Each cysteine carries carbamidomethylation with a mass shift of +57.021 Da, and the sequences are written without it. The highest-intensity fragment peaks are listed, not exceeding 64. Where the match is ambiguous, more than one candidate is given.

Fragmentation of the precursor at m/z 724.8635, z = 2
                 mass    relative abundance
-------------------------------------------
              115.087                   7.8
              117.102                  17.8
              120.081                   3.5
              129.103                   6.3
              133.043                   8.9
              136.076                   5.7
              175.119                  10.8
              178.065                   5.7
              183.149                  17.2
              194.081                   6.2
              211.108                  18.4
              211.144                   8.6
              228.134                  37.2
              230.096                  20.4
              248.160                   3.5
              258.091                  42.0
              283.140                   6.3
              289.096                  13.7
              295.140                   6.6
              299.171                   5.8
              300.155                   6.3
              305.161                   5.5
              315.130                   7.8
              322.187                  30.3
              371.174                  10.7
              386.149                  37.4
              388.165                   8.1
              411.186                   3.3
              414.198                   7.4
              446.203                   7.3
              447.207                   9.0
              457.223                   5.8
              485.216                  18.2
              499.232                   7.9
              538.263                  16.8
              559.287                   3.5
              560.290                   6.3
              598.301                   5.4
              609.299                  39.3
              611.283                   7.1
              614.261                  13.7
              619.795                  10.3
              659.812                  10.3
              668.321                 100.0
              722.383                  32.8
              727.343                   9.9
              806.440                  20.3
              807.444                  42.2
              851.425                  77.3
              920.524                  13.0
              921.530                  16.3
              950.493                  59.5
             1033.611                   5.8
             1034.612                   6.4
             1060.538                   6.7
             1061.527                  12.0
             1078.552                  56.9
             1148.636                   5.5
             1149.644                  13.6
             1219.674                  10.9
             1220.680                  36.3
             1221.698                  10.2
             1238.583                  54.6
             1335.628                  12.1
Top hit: IPCQVEIASEFR 0.99
Calculated mass: 1447.7129 Da | Stretches of unproven order: S9-E10
Fragment annotation: y(1) at 175.119, y(2) at 322.187, y(4) at 538.263, y(5) at 609.299, y(6) at 722.383, y(7) at 851.425, y(8) at 950.493, y(9) at 1078.552, y(10) at 1238.583, y(10)^2 at 619.795, y(11) at 1335.628, y(11)^2 at 668.321, b(2) at 211.144, b(3) at 371.174, b(4) at 499.232, b(5) at 598.301, b(6) at 727.343, y(2)-NH3 at 305.161, y(9)-H2O at 1060.538, y(9)-NH3 at 1061.527, y(10)-NH3^2 at 611.283, y(11)-NH3^2 at 659.812, a(2) at 183.149, int QV at 228.134, int PC-CO at 230.096, int PC at 258.091, int CQ at 289.096, int PCQ at 386.149, int CQV at 388.165, int PCQV at 485.216, int PCQVE at 614.261, immonium F at 120.081, immonium C(cam) at 133.043

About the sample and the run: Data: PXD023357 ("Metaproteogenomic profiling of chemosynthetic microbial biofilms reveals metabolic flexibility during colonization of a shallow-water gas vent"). Recorded for this sample: organism: microbial mat metagenome (Epsilon- and Gammaproteobacteria); material: filamentous microbial biofilm; setting: shallow-water marine gas vent, about 3 m depth; extract: total protein, Laemmli buffer and urea, in-gel trypsin digest; method: label-free nanoLC-MS/MS, C18, Q Exactive HF, data-dependent acquisition. The proteins were cleaved with trypsin.